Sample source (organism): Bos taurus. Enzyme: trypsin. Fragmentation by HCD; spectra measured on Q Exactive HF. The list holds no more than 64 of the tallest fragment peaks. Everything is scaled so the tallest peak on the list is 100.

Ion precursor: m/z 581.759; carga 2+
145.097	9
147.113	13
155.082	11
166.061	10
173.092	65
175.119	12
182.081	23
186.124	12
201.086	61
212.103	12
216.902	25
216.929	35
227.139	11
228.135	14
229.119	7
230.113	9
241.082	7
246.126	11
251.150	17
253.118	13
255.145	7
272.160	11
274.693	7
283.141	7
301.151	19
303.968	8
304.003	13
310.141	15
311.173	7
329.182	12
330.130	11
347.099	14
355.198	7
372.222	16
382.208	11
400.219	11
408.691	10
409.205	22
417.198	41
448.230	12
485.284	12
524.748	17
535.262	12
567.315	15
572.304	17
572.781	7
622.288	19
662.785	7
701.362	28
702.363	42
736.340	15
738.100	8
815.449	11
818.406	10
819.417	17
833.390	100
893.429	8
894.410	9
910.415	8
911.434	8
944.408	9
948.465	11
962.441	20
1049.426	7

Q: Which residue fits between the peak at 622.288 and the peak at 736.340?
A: For a gap of 114.052, the match is asparagine (N), with residue mass 114.043.

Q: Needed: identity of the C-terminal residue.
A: R, that is, arginine.

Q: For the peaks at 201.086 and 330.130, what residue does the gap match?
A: The spacing comes out at 129.044. That corresponds to glutamate (E), residue mass 129.043.

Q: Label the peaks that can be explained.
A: 833.390 is y7 | 173.092 is a2 | 201.086 is b2 | 417.198 is y7++ | 962.441 is y8 | 622.288 is y5 | 736.340 is y6 | 175.119 is y1 | 535.262 is y4 | 448.230 is y3 | 330.130 is b3 | 408.691 is y7-NH3++

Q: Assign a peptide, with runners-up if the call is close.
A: AEEPNSSSWR 99%

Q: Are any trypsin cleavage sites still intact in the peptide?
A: Zero missed sites.

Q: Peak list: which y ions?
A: y1, y3, y4, y5, y6, y7 and y8.

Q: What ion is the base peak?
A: The peak at m/z 833.390 is the ion y7, which here means the last 7 residues (PNSSSWR), charge 1+.